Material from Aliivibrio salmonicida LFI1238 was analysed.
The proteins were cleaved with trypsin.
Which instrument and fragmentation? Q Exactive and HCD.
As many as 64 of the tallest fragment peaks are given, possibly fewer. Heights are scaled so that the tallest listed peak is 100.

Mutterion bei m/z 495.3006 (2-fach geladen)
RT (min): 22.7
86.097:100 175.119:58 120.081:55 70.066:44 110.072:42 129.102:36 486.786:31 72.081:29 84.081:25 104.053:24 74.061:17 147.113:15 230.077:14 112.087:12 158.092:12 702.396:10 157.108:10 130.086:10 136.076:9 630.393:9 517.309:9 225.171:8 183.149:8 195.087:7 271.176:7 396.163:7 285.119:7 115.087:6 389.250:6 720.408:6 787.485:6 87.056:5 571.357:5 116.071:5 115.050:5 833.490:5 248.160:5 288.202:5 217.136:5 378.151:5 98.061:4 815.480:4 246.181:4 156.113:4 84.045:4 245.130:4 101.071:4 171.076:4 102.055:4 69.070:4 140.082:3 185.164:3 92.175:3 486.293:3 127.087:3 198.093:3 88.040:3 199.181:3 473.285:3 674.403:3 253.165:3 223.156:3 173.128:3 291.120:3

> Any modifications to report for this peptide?
No modifications to list.

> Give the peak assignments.
175.12 -> y1 +R; 288.20 -> y2 +I; 720.41 -> y6; 833.49 -> y7 +L; 571.36 -> b5; 702.40 -> b6 +M; 815.48 -> b7 +I; 157.11 -> y1-18; 158.09 -> y1-17; 271.18 -> y2-17; 253.17 -> b2-17; 674.40 -> a6; 787.49 -> a7; 486.29 -> precursor-18^2; 486.79 -> precursor-17^2; 74.06 -> imm(T); 86.10 -> imm(L/I); 104.05 -> imm(M); 112.09 -> imm(R-17)

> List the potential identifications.
  RLSLTMIR 0.99

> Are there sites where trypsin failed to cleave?
Missed sites: 1, after R1.